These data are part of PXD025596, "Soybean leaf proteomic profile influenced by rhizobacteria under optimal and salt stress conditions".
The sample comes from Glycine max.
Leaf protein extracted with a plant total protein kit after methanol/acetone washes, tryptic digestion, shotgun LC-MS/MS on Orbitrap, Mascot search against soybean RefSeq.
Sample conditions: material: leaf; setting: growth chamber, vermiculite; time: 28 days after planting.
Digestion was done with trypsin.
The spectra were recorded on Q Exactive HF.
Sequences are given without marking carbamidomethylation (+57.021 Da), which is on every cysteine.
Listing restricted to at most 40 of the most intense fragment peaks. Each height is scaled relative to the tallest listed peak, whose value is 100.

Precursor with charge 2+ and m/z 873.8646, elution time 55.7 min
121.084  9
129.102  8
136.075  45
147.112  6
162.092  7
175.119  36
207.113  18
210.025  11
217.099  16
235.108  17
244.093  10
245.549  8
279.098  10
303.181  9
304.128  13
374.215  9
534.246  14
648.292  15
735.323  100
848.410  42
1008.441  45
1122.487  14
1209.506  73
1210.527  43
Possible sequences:
1. FSSSESNCLSNCAQR	high
Theoretical neutral mass: 1745.7097 Da; Error: +2.8 ppm; Cleavages seen: 11 of 14; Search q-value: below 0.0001; Species: Glycine max; Observed mass: 1745.715 Da; Stretches of unproven order: F1-S2, S3-E5
Peaks accounted for:
175.119 → y1
207.113 → a2
217.099 → b2-H2O
235.108 → b2
303.181 → y2
304.128 → b3-H2O
374.215 → y3
534.246 → y4
648.292 → y5
735.323 → y6
848.410 → y7
1008.441 → y8
1122.487 → y9
1209.506 → y10